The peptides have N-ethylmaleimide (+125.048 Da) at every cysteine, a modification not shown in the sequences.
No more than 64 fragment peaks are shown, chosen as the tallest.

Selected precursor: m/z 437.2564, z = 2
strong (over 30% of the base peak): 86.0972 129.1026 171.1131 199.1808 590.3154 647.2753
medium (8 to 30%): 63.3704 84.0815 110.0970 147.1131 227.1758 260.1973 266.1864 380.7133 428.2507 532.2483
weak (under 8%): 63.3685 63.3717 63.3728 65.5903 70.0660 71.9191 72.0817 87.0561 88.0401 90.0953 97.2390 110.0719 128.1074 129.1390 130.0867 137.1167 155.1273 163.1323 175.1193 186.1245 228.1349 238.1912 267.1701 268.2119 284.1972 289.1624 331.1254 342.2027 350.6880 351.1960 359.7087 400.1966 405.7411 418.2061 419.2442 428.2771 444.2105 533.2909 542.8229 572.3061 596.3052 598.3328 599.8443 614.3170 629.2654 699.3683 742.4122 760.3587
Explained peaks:
imm(L/I)	86.0972
y6	590.3154
y1-18	129.1026
b4	428.2507
y2	260.1973
imm(K-17)	84.0815
y1	147.1131
b2-18	266.1864
a1	128.1074
y1-17	130.0867
y7^2+	359.7087
b2-17	267.1701
b6	614.3170
b2	284.1972
int KG	186.1245
int GSGE	331.1254
y5	533.2909
y7-17^2+	351.1960
y6-18	572.3061
b6-18	596.3052
Interpretation: (ac)-LKGSGELK (confidence 0.90)
Elemental formula: C38H68N10O13
Calculated monoisotopic mass: 872.4967 Da
Precursor mass error: +1.7 ppm
Share of listed intensity explained: 54%
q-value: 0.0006
From protein: T-complex protein 1 subunit beta (CCT2, Q9W392)
Location: 190-197
Taxon: Drosophila melanogaster
Precursor neutral mass: 872.498 Da
Order not shown by the fragments: G5-E6

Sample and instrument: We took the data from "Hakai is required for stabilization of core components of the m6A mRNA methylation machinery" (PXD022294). The sample material stems from Drosophila melanogaster. Recorded for this sample: strain: S2R+; material: cells; silac mix: Hakai knockdown (heavy) vs lacZ control knockdown (light), forward. Enzyme: trypsin. The peptide ions were fragmented by HCD; the mass spectrometer was Q Exactive Plus.